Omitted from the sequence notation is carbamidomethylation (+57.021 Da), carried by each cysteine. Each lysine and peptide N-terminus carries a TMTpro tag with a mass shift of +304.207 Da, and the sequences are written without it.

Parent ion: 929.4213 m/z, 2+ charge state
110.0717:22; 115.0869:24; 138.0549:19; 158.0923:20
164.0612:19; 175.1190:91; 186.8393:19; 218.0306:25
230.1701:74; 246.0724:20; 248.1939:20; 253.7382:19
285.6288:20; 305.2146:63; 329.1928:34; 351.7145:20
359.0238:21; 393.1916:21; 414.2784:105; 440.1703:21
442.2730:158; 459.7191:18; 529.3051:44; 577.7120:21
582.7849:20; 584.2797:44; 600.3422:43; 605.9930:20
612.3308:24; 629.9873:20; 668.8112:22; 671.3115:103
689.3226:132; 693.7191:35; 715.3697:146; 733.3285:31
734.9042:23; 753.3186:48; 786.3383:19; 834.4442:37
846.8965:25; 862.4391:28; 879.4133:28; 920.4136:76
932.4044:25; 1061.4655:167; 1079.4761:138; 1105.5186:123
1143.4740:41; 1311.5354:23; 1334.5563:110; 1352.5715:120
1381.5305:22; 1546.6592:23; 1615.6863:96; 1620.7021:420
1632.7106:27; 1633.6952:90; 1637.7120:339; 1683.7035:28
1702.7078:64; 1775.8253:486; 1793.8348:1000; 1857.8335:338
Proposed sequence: HSADFGADSQEAM(diox)R - fairly confident, 85%; else none of these - doubtful, 15%
Monoisotopic mass: 1856.8284 Da
Precursor mass error: -0.2 ppm
Explained intensity: 25%
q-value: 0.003
Organism: Python bivittatus
Observed mass: 1856.828 Da
Order not shown by the fragments: G6-D8, S9-M13
Annotated peaks:
110.07  imm. H
158.09  y1-NH3
175.12  y1
305.21  cleaved tag
414.28  a1
442.27  b1
529.31  b2
600.34  b3
715.37  b4
753.32  y6
834.44  a5
862.44  b5
920.41  precursor-H2O²⁺
1105.52  b8
1143.47  y10
1311.54  y12-H2O
1857.83  precursor

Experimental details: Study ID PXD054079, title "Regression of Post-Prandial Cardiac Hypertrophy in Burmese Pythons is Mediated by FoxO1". Species sampled: Python bivittatus. Conditions of this sample: material: heart ventricle tissue; mixed: pooled feeding timepoints (TMT multiplex). The proteins were cleaved with trypsin. Recorded on Q Exactive HF-X. Peaks come from MaxQuant's processed lists, in which most multiply charged fragments are given as 1+.